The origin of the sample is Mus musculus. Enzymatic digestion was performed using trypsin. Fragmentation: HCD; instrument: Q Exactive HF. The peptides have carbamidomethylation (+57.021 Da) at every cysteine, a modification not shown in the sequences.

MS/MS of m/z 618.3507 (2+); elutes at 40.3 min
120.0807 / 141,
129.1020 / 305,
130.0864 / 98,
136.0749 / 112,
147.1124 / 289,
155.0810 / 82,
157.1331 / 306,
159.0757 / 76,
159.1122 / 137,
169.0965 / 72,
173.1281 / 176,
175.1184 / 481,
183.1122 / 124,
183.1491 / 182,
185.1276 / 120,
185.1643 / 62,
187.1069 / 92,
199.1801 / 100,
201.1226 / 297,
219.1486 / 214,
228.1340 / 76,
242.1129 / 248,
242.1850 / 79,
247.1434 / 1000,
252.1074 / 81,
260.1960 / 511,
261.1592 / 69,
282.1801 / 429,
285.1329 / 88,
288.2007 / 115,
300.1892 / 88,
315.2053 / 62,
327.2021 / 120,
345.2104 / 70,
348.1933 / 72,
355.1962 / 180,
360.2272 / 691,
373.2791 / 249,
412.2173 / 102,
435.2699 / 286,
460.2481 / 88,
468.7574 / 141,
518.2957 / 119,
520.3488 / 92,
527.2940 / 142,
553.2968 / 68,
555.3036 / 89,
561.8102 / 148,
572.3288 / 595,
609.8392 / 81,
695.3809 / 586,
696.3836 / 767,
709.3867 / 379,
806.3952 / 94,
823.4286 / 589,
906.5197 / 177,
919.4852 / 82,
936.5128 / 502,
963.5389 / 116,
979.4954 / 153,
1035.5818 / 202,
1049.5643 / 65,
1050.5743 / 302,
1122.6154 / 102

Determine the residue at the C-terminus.
R, that is, arginine.

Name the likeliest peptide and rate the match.
LSVLNHHFIR
Confidence in the match: very strong
Close rivals: none in contention

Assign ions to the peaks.
120.0807 (imm(F)), 159.1122 (int(SV-CO)), 169.0965 (int(SV-H2O)), 173.1281 (a(2)), 175.1184 (y(1)), 183.1122 (b(2)-H2O), 187.1069 (int(SV)), 201.1226 (b(2)), 228.1340 (int(LN)), 252.1074 (int(NH)), 261.1592 (int(FI)), 282.1801 (b(3)-H2O), 285.1329 (int(HF)), 288.2007 (y(2)), 300.1892 (b(3)), 327.2021 (int(VLN)), 355.1962 (y(5)++), 412.2173 (y(6)++), 435.2699 (y(3)), 460.2481 (y(7)-NH3++), 468.7574 (y(7)++), 518.2957 (y(8)++), 553.2968 (y(9)-NH3++), 555.3036 (y(4)-NH3), 561.8102 (y(9)++), 572.3288 (y(4)), 609.8392 (parent-NH3++), 709.3867 (y(5)), 806.3952 (y(6)-NH3), 823.4286 (y(6)), 919.4852 (y(7)-NH3), 936.5128 (y(7)), 1035.5818 (y(8)), 1122.6154 (y(9))